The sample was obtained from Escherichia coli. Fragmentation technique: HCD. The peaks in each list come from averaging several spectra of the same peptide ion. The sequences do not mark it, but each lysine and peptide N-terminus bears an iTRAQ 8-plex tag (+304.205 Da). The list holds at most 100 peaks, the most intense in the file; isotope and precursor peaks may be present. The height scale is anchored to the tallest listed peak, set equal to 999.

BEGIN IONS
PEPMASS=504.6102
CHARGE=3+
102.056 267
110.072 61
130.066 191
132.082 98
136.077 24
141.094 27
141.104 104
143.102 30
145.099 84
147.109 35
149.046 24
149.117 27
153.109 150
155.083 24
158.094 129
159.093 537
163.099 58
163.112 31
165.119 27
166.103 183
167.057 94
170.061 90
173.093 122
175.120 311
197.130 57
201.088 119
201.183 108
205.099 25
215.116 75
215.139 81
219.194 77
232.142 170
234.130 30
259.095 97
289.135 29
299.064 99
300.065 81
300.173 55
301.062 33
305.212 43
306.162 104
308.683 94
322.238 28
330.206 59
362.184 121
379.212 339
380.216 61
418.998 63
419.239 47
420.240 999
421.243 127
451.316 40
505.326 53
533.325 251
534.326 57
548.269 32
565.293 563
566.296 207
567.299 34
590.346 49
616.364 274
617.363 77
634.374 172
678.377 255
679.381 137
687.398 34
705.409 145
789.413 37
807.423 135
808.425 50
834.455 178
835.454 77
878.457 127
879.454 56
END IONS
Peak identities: y(1) = 175.120, y(2) = 232.142, y(3) = 379.212, y(4) = 565.293, y(5) = 678.377, y(6) = 807.423, y(7) = 878.457, b(1) = 420.240, b(2) = 533.325, b(3) = 634.374, b(4) = 705.409, b(5) = 834.455, y(1)-NH3 = 158.094, y(2)-NH3 = 215.116, y(3)-NH3 = 362.184, y(4)-NH3 = 548.269, y(6)-H2O = 789.413, b(3)-H2O = 616.364, b(4)-H2O = 687.398, internal-TA-CO = 145.099, internal-TA-H2O = 155.083, internal-TA = 173.093, internal-LT-H2O = 197.130, internal-AE = 201.088, internal-FG = 205.099, internal-LT = 215.139, internal-IW = 300.173, immonium E = 102.056, immonium W = 159.093, cleaved tag = 305.212, y(3) M+1 = 380.216, b(1) M+1 = 421.243, b(2) M+1 = 534.326, y(4) M+1 = 566.296, y(4) M+2 = 567.299, b(3)-H2O M+1 = 617.363, y(5) M+1 = 679.381, y(6) M+1 = 808.425, b(5) M+1 = 835.454, y(7) M+1 = 879.454
Peptide: DLTAEIWFGR (near certain)
PTMs: only the fixed ones
Molecular formula: C63[13C]7H106N17[15N]O19
Explained intensity: 74%
Backbone bonds with an ion: 9 of 9
Taxon: Escherichia coli
Stretches of unproven order: none